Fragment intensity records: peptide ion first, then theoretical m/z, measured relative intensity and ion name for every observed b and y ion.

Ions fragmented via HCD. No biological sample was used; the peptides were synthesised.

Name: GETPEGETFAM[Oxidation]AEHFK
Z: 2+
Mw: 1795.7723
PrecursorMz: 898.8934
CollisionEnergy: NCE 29
mass_to_charge: [147.1128,187.0713,288.1190,294.1812,385.1718,431.2401,514.2144,560.2827,571.2358,631.3198,642.2899,700.2784,706.8112,755.3376,778.3552,801.3261,805.8614,849.3923,948.3945,996.4608,1097.5084,1226.5510,1283.5725,1412.6151,1509.6678]
rel_int: [0.02,0.15,0.08,0.08,0.03,0.10,0.05,0.03,0.01,0.06,0.04,0.03,0.02,1.00,0.07,0.02,0.21,0.14,0.01,0.12,0.17,0.06,0.18,0.05,0.14]
ion: ["y1+","b2+","b3+","y2+","b4+","y3+","b5+","y4+","b6+","y5+","y11++","b7+","y12++","y13++","y6+","b8+","y14++","y7+","b9+","y8+","y9+","y10+","y11+","y12+","y13+"]

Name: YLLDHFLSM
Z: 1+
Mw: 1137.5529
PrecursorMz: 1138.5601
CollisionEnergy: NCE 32
mass_to_charge: [277.1547,505.2657,634.3018,642.3246,789.3930,902.4771]
rel_int: [0.13,0.13,0.13,0.80,1.00,0.27]
ion: ["b2+","b4+","y5+","b5+","b6+","b7+"]

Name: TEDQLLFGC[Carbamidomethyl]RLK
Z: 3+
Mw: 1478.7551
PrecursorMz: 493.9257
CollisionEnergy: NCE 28
mass_to_charge: [147.1128,231.0975,317.1787,346.1245,390.7129,447.2549,474.1831,503.7970,567.8262,576.3286,587.2672,625.3397,633.3501,689.8610,700.3512,780.4185,893.5026,1006.5866]
rel_int: [0.10,0.20,0.03,0.02,0.09,0.06,0.02,0.09,0.12,0.02,0.04,1.00,0.14,0.37,0.03,0.18,0.08,0.03]
ion: ["y1+","b2+","y5++","b3+","y6++","y7++","b4+","y8++","y9++","y4+","b5+","y10++","y5+","y11++","b6+","y6+","y7+","y8+"]

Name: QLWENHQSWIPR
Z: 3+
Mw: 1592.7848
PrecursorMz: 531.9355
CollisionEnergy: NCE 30
mass_to_charge: [175.1190,242.1499,272.1717,385.2558,462.2459,519.2674,571.3351,583.7887,658.3671,676.8284,733.3704,786.4257]
rel_int: [0.29,0.09,0.75,0.30,0.27,0.47,0.39,0.55,0.79,1.00,0.23,0.48]
ion: ["y1+","b2+","y2+","y3+","y7++","y8++","y4+","y9++","y5+","y10++","y11++","y6+"]

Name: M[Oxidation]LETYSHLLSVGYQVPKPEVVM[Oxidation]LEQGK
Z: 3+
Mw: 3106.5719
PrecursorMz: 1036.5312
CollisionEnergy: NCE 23
mass_to_charge: [147.1128,261.1267,332.1928,390.1693,491.2170,685.8710,819.8953,869.4294,878.3713,991.4553,1059.0692,1145.5870,1184.1406,1290.6399,1309.1884,1370.7349,1737.8517]
rel_int: [0.22,0.22,0.22,0.26,0.19,0.83,0.26,0.25,0.31,0.50,0.20,0.47,0.26,0.24,0.17,1.00,0.29]
ion: ["y1+","b2+","y3+","b3+","b4+","y12++","b14++","b15++","b7+","b8+","y19++","y10+","y21++","b11+","y23++","y12+","b15+"]

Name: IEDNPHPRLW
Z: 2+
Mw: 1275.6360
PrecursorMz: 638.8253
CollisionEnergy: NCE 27
mass_to_charge: [205.0972,243.1339,318.1812,354.7007,358.1609,403.2270,460.2485,472.2038,474.2823,480.2383,517.7620,536.7803,569.2566,571.3351,582.2833,706.3155,708.3940,803.3682,805.4468,919.4897,959.4694,1034.5166,1163.5592]
rel_int: [0.07,0.23,0.02,0.17,0.16,0.20,0.15,0.16,0.05,0.11,0.39,0.15,0.04,1.00,0.32,0.36,0.20,0.02,0.73,0.14,0.05,0.37,0.08]
ion: ["y1+","b2+","y2+","y5++","b3+","y6++","y7++","b4+","y3+","b8++","y8++","b9++","b5+","y4+","y9++","b6+","y5+","b7+","y6+","y7+","b8+","y8+","y9+"]

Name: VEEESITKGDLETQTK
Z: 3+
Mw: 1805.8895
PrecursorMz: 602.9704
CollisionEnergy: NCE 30
mass_to_charge: [147.1128,229.1183,248.1605,358.1609,477.2667,510.2720,560.7958,606.3093,617.3379,660.8539,719.3934,725.3752,789.8965,834.4203,854.4178,891.4418,1019.5367,1120.5845]
rel_int: [0.16,0.52,0.09,0.03,0.14,0.03,0.14,0.09,0.07,0.27,0.09,0.28,1.00,0.03,0.58,0.28,0.09,0.16]
ion: ["y1+","b2+","y2+","b3+","y4+","y9++","y10++","y5+","y11++","y12++","y6+","y13++","y14++","y7+","y15++","y8+","y9+","y10+"]